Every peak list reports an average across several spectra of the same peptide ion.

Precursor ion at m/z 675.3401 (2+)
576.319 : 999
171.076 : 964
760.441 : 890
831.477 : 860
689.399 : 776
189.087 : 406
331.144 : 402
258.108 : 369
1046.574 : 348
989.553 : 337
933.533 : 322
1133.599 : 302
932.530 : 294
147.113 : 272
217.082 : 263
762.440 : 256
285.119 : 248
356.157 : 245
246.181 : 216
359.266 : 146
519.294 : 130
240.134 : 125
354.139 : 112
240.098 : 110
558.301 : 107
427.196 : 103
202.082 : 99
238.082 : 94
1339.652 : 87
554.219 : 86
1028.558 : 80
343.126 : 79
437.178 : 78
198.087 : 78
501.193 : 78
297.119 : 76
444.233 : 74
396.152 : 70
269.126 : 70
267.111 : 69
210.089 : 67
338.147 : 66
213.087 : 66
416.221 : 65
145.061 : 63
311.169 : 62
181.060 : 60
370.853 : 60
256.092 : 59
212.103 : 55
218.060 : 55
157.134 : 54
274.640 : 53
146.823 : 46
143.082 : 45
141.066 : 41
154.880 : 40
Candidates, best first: {"ST[+27.9949]SGGTAALGC[+57.0215]LVK": "50%", "S[+27.9949]TSGGTAALGC[+57.0215]LVK": "40%", "STS[+27.9949]GGTAALGC[+57.0215]LVK": "10%"}
The fragments leave the site open.
Peak identities for the leading candidate: 143.082 -> int AA | 145.061 -> int SG | 147.113 -> y1 | 189.087 -> a2 | 202.082 -> int SGG | 217.082 -> b2 | 218.060 -> int GC[+57.0215] | 246.181 -> y2 | 331.144 -> int LGC[+57.0215] | 343.126 -> b4-H2O | 359.266 -> y3 | 444.233 -> int LGC[+57.0215]L | 501.193 -> b6-H2O | 519.294 -> y4 | 558.301 -> y12-H2O^2 | 576.319 -> y5 | 689.399 -> y6 | 760.441 -> y7 | 831.477 -> y8 | 932.530 -> y9 | 933.533 -> y9 13C | 989.553 -> y10 | 1028.558 -> y11-H2O | 1046.574 -> y11 | 1133.599 -> y12

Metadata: Precursors were fragmented using HCD.